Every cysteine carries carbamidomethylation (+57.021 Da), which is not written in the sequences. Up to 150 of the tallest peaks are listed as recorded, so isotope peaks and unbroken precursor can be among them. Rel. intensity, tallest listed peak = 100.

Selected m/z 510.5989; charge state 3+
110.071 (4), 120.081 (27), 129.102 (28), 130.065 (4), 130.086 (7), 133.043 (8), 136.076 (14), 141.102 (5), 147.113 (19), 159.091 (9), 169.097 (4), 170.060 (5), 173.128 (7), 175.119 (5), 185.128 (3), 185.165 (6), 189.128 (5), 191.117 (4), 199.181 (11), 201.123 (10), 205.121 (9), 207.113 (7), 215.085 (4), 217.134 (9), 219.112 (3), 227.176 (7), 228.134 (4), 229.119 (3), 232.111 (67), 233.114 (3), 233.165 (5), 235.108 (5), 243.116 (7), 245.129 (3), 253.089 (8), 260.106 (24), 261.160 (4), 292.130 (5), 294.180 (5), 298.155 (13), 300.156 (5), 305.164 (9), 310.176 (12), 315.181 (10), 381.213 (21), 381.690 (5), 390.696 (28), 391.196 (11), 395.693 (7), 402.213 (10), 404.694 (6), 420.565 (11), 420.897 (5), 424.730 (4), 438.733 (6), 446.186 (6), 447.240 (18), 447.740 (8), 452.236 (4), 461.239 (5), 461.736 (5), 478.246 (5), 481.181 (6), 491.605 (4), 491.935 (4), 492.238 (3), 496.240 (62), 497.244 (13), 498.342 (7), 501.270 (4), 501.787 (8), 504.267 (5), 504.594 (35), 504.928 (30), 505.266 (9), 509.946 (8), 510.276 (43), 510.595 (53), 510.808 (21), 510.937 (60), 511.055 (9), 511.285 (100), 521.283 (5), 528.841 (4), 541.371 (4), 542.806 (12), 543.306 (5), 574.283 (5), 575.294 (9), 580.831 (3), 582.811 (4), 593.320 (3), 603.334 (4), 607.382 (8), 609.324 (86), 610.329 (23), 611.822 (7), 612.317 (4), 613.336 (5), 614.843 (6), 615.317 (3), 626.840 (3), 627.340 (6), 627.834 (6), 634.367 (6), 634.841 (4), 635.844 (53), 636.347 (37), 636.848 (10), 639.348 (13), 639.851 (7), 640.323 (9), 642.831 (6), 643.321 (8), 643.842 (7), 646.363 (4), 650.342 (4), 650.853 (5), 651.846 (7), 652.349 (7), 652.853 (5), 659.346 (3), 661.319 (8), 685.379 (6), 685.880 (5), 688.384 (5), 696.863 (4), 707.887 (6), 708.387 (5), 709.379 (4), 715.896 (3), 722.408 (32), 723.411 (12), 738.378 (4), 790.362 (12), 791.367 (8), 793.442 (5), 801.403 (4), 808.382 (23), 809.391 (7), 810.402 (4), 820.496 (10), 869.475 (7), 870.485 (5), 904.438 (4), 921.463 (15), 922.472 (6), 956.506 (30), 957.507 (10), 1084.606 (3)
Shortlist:
- CVWKSFLLDAYK	very strong, 99%
Observed mass: 1528.775 Da; Residues whose order the peaks leave open: none
Ion assignments: Imm-F 120.081, y(1)-H2O 129.102, y(1)-NH3 130.086, a(1) 133.043, Imm-Y 136.076, y(1) 147.113, Imm-W 159.091, internal LL-CO 199.181, internal LD-CO 201.123, internal SF-CO 207.113, internal LL 227.176, internal LD 229.119, a(2) 232.111, a(2) iso1 233.114, internal FL-CO 233.165, internal SF 235.108, b(2) 260.106, internal FL 261.160, internal LDA 300.156, y(5)^2+ 305.164, y(2) 310.176, internal WK 315.181, y(3) 381.213, b(6)-H2O^2+ 395.693, internal WKS 402.213, b(6)^2+ 404.694, b(3) 446.186, b(7)-H2O^2+ 452.236, b(7)^2+ 461.239, y(4) 496.240, y(4) iso1 497.244, prec-H2O^3+ 504.594, prec-H2O^3+ iso1 504.928, prec-H2O^3+ iso2 505.266, prec^3+ 510.595, y(9)^2+ 542.806, y(9)^2+ iso1 543.306, b(4) 574.283, b(9)^2+ 575.294, y(5) 609.324, y(5) iso1 610.329, y(10)-H2O^2+ 626.840, y(10)^2+ 635.844, y(10)^2+ iso1 636.347, y(10)^2+ iso2 636.848, b(5) 661.319, y(11)^2+ 685.379, y(11)^2+ iso1 685.880, y(6) 722.408, y(6) iso1 723.411, b(6)-H2O 790.362, b(6)-H2O iso1 791.367, b(6) 808.382, b(6) iso1 809.391, y(7) 869.475, y(7) iso1 870.485, b(7)-NH3 904.438, b(7) 921.463, b(7) iso1 922.472, y(8) 956.506, y(8) iso1 957.507, y(9) 1084.606

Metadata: Experimental condition: run type: standard. Fragmentation was done with HCD. Material: synthetic peptides.